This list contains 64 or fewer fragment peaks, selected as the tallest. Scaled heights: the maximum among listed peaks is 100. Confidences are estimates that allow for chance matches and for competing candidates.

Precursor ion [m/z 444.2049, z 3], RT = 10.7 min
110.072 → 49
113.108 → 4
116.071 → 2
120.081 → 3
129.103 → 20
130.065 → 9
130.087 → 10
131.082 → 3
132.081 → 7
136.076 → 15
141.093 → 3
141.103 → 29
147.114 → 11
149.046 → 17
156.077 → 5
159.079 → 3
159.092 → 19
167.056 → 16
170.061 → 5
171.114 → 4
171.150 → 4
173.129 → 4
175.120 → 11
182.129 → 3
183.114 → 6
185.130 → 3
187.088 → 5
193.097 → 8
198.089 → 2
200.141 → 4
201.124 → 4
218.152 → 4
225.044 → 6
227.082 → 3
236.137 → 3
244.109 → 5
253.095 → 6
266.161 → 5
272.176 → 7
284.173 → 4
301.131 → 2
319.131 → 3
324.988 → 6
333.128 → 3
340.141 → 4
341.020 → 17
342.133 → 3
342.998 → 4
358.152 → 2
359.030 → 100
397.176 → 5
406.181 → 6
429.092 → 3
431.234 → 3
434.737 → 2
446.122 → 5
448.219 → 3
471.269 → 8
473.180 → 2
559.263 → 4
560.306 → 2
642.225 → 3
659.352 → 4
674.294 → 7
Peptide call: LWGYHDC(+71.04)THK
Chance of being right: 0.70
Could also be: none
Observed mass: 1329.593 Da
Annotated peaks:
110.072 → 49 immonium H
113.108 → 4 ?
116.071 → 2 ?
120.081 → 3 ?
129.103 → 20 y1-H2O
130.065 → 9 ?
130.087 → 10 y1-NH3
131.082 → 3 ?
132.081 → 7 ?
136.076 → 15 immonium Y
141.093 → 3 ?
141.103 → 29 ?
147.114 → 11 y1
149.046 → 17 ?
156.077 → 5 ?
159.079 → 3 ?
159.092 → 19 immonium W
167.056 → 16 ?
170.061 → 5 ?
171.114 → 4 ?
171.150 → 4 ?
173.129 → 4 ?
175.120 → 11 ?
182.129 → 3 ?
183.114 → 6 ?
185.130 → 3 ?
187.088 → 5 ?
193.097 → 8 ?
198.089 → 2 ?
200.141 → 4 ?
201.124 → 4 ?
218.152 → 4 ?
225.044 → 6 ?
227.082 → 3 ?
236.137 → 3 ?
244.109 → 5 ?
253.095 → 6 ?
266.161 → 5 y2-H2O
272.176 → 7 a2
284.173 → 4 y2
301.131 → 2 ?
319.131 → 3 ?
324.988 → 6 ?
333.128 → 3 ?
340.141 → 4 ?
341.020 → 17 ?
342.133 → 3 ?
342.998 → 4 ?
358.152 → 2 internal-GYH
359.030 → 100 ?
397.176 → 5 y6-H2O^2+
406.181 → 6 y6^2+
429.092 → 3 ?
431.234 → 3 ?
434.737 → 2 ?
446.122 → 5 ?
448.219 → 3 ?
471.269 → 8 ?
473.180 → 2 internal-GYHD
559.263 → 4 y4
560.306 → 2 ?
642.225 → 3 ?
659.352 → 4 ?
674.294 → 7 y5

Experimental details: The peptides result from digestion with trypsin. Note that the data were acquired on Q Exactive with HCD fragmentation.